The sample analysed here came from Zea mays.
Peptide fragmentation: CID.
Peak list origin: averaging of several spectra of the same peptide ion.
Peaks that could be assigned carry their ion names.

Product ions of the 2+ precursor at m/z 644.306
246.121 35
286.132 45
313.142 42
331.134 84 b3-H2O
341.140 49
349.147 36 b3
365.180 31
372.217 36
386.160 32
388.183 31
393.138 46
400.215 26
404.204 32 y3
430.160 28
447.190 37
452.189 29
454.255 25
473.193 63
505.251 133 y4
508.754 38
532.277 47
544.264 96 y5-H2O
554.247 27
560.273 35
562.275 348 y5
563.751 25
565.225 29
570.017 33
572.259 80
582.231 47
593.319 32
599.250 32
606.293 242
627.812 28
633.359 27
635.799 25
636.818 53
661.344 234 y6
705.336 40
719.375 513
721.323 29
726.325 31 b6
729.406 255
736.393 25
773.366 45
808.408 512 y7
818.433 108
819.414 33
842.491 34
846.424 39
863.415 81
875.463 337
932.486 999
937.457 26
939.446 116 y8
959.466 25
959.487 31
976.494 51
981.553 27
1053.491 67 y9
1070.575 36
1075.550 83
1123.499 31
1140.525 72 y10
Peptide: FSNMFVGTQEK [0.99]
Theoretical neutral mass: 1286.5965 Da | Backbone bonds with an ion: 8 of 10 | Order not shown by the fragments: Q9-K11